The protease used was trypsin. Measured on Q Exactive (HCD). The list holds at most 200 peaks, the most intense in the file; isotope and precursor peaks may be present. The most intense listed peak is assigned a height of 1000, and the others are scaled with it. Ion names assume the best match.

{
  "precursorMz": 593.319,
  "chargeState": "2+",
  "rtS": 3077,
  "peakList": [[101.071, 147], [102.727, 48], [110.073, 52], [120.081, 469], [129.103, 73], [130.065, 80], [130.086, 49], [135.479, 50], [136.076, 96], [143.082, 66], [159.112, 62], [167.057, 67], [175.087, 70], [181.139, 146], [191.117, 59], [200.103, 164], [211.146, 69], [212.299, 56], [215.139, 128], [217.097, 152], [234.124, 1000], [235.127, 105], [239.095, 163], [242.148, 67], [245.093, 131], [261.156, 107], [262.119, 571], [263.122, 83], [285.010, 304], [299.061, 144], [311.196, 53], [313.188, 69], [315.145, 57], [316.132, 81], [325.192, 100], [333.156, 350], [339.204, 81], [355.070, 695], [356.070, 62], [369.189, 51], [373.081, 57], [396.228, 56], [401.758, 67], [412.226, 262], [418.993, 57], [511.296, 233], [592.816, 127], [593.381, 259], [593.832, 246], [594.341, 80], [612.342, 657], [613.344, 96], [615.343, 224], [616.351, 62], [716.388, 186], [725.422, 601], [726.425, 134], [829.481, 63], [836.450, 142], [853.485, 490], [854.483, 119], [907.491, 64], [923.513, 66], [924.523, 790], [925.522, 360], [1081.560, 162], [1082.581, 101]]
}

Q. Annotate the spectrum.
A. y1 +R[Label:13C(6)] (181.139); y3 +GS (325.192); y4 +S (412.226); y5 +V (511.296); y6 +T (612.342); y7 +L (725.422); y8 +Q (853.485); y9 +A (924.523); b2 +NF (262.119); b3 +A (333.156); y8-NH3 (836.450); y9-NH3 (907.491); b2-NH3 (245.093); b3-H2O (315.145); b3-NH3 (316.132); a2 (234.124); AQ internal (200.103); LT internal (215.139); AQL internal (313.188); immonium Q (101.071); immonium F (120.081); a2 isotope (235.127); b2 isotope (263.122); y6 isotope (613.344); y7 isotope (726.425); y8 isotope (854.483); y9 isotope (925.522)

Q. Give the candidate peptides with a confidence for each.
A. NFAQLTVSGSR[Label:13C(6)]
Certainty: high

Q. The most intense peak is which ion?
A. At m/z 234.124: a2, corresponding to the first 2 residues (NF), charge 1+, minus CO.

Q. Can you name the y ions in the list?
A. y1, y3, y4, y5, y6, y7, y8 and y9.

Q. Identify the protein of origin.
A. Replication factor C subunit 4 (RFC4, P35249), residues 125 to 135.